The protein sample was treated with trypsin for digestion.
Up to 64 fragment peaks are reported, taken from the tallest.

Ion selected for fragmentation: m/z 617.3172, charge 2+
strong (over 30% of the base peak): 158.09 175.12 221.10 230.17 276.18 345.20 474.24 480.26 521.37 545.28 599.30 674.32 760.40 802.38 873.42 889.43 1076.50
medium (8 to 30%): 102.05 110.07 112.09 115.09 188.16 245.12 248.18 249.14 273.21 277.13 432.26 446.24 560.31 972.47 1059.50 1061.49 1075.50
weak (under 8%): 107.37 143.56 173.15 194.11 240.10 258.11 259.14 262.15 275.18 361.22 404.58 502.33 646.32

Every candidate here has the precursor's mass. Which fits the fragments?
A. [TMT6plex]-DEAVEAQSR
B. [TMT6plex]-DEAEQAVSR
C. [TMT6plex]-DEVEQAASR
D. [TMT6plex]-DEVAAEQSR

The answer is B.

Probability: 99%
Annotation: 102.05 -> immonium E | 112.09 -> immonium R-NH3 | 158.09 -> y1-NH3 | 175.12 -> y1 | 230.17 -> cleaved tag | 240.10 -> internal EQ-H2O | 245.12 -> y2-NH3 | 258.11 -> internal EQ | 262.15 -> y2 | 345.20 -> b1 | 361.22 -> y3 | 432.26 -> y4 | 446.24 -> a2 | 474.24 -> b2 | 545.28 -> b3 | 560.31 -> y5 | 646.32 -> a4 | 674.32 -> b4 | 760.40 -> y7 | 802.38 -> b5 | 873.42 -> b6 | 889.43 -> y8 | 972.47 -> b7 | 1059.50 -> b8